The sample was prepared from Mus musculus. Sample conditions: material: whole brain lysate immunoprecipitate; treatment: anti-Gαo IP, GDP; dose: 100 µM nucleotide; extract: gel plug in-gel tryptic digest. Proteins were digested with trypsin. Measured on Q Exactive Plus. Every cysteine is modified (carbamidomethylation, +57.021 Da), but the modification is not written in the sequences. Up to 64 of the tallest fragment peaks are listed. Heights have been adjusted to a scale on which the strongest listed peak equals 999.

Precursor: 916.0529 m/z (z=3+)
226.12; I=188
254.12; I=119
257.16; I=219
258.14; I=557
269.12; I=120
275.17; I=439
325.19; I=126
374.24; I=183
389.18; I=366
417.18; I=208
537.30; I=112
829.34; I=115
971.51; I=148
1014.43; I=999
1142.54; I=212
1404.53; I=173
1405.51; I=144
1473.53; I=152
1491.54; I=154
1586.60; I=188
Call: (ac)-ASPSCFHSEDEDSLKGCEMYVQK
Est. probability: 90%
Chemical formula: C114H172N30O43S3; Theoretical neutral mass: 2745.1357 Da; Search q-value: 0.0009; Source protein: cAMP-dependent protein kinase type I-beta regulatory subunit (Prkar1b, P12849); Protein's organism: Mus musculus; Measured neutral mass: 2745.137 Da
Labelled peaks: 275.17 -> y2+ +QK, 374.24 -> y3+ +V, 537.30 -> y4+ +Y, 1014.43 -> y8+, 1142.54 -> y9+ +K, 829.34 -> b7+, 1404.53 -> b12+, 1491.54 -> b13+ +S, 257.16 -> y2-H2O+, 258.14 -> y2-NH3+, 1473.53 -> b13-H2O+, 1586.60 -> b14-H2O+